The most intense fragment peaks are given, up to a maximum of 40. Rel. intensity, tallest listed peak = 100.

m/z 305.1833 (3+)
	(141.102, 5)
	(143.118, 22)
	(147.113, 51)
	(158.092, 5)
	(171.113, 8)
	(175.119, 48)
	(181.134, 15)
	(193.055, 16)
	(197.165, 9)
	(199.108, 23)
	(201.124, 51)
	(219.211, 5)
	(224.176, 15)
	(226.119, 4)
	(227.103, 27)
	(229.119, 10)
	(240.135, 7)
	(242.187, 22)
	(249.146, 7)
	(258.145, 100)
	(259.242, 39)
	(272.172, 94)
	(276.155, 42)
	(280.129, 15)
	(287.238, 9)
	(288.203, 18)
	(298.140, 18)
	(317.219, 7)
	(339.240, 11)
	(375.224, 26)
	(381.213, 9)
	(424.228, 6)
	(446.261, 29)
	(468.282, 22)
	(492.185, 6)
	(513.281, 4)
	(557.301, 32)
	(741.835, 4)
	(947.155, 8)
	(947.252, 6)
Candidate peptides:
1. KIPEAVEK, probability 99%
Molecular formula: C41H72N10O13
Mass error: +0.0 ppm
Explained intensity: 57%
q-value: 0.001
Taxon: Mus musculus
Order not fixed by the main ion series: K1-I2
Annotated peaks: [(258.15, "y2-H2O"), (147.11, "y1"), (201.12, "internal VE-CO"), (276.16, "y2"), (446.26, "y4"), (227.10, "internal PE"), (375.22, "y3"), (199.11, "internal PE-CO"), (468.28, "b4"), (143.12, "internal AV-CO"), (242.19, "b2"), (298.14, "internal PEA"), (280.13, "internal PEA-H2O"), (224.18, "b2-H2O"), (339.24, "b3"), (229.12, "internal VE"), (171.11, "internal AV")]

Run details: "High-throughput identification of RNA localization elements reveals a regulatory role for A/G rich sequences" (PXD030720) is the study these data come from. Taxonomy: Mus musculus. Digested with trypsin. These spectra were measured on Q Exactive HF. Where isotope peaks gave a fragment's charge, it was converted to its singly charged m/z.